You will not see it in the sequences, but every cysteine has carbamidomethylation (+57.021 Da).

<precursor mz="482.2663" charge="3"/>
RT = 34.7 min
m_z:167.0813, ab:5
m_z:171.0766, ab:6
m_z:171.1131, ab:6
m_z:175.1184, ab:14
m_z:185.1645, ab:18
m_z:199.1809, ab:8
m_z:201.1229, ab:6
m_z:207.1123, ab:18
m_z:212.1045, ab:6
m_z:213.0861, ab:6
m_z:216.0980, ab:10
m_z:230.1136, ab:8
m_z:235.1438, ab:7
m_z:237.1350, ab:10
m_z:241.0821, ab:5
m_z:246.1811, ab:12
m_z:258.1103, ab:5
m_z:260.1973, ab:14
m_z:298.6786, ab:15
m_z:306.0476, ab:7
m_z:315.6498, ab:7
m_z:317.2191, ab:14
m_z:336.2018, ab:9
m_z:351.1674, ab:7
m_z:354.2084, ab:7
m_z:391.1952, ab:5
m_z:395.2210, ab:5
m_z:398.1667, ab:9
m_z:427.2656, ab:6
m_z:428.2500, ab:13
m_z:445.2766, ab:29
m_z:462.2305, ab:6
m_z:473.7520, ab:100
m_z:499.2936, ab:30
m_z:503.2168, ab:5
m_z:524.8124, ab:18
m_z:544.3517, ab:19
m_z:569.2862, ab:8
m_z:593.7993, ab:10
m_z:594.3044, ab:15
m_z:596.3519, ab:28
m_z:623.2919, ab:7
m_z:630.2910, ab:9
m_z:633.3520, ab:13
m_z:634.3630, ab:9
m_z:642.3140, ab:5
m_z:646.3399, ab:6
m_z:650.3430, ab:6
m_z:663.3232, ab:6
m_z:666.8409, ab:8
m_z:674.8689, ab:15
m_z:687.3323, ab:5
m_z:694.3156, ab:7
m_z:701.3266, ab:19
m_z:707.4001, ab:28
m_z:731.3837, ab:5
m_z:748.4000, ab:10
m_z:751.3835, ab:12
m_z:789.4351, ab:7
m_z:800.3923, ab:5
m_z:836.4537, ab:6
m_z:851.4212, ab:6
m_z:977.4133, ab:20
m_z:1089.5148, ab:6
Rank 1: GLGLSASLQRAESR
Match confidence: 55%
Other contenders: another sequence or form (45%)
Explained peaks:
m_z:167.0813, ab:5, assignment:?
m_z:171.0766, ab:6, assignment:?
m_z:171.1131, ab:6, assignment:b(2)
m_z:175.1184, ab:14, assignment:y(1)
m_z:185.1645, ab:18, assignment:?
m_z:199.1809, ab:8, assignment:?
m_z:201.1229, ab:6, assignment:?
m_z:207.1123, ab:18, assignment:?
m_z:212.1045, ab:6, assignment:?
m_z:213.0861, ab:6, assignment:?
m_z:216.0980, ab:10, assignment:?
m_z:230.1136, ab:8, assignment:?
m_z:235.1438, ab:7, assignment:?
m_z:237.1350, ab:10, assignment:?
m_z:241.0821, ab:5, assignment:?
m_z:246.1811, ab:12, assignment:?
m_z:258.1103, ab:5, assignment:?
m_z:260.1973, ab:14, assignment:?
m_z:298.6786, ab:15, assignment:?
m_z:306.0476, ab:7, assignment:?
m_z:315.6498, ab:7, assignment:?
m_z:317.2191, ab:14, assignment:?
m_z:336.2018, ab:9, assignment:?
m_z:351.1674, ab:7, assignment:?
m_z:354.2084, ab:7, assignment:?
m_z:391.1952, ab:5, assignment:y(3)
m_z:395.2210, ab:5, assignment:?
m_z:398.1667, ab:9, assignment:?
m_z:427.2656, ab:6, assignment:?
m_z:428.2500, ab:13, assignment:b(5)
m_z:445.2766, ab:29, assignment:?
m_z:462.2305, ab:6, assignment:y(4)
m_z:473.7520, ab:100, assignment:y(8)^2
m_z:499.2936, ab:30, assignment:b(6)
m_z:503.2168, ab:5, assignment:?
m_z:524.8124, ab:18, assignment:?
m_z:544.3517, ab:19, assignment:?
m_z:569.2862, ab:8, assignment:?
m_z:593.7993, ab:10, assignment:?
m_z:594.3044, ab:15, assignment:?
m_z:596.3519, ab:28, assignment:?
m_z:623.2919, ab:7, assignment:?
m_z:630.2910, ab:9, assignment:?
m_z:633.3520, ab:13, assignment:?
m_z:634.3630, ab:9, assignment:?
m_z:642.3140, ab:5, assignment:?
m_z:646.3399, ab:6, assignment:?
m_z:650.3430, ab:6, assignment:?
m_z:663.3232, ab:6, assignment:?
m_z:666.8409, ab:8, assignment:?
m_z:674.8689, ab:15, assignment:?
m_z:687.3323, ab:5, assignment:?
m_z:694.3156, ab:7, assignment:?
m_z:701.3266, ab:19, assignment:?
m_z:707.4001, ab:28, assignment:?
m_z:731.3837, ab:5, assignment:?
m_z:748.4000, ab:10, assignment:?
m_z:751.3835, ab:12, assignment:?
m_z:789.4351, ab:7, assignment:?
m_z:800.3923, ab:5, assignment:?
m_z:836.4537, ab:6, assignment:?
m_z:851.4212, ab:6, assignment:?
m_z:977.4133, ab:20, assignment:?
m_z:1089.5148, ab:6, assignment:?

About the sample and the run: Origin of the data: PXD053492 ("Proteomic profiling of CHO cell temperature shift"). Sample source (organism): Cricetulus griseus. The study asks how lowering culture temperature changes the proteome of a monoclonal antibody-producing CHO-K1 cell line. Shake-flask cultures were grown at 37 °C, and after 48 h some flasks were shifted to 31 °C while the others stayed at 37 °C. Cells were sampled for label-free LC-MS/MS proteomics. Sample conditions: strain: CHO-K1 (monoclonal antibody producing); material: cells; medium: SFM-II; treatment: 37 °C (no shift). Protease used: trypsin. Setup: Orbitrap Eclipse, HCD.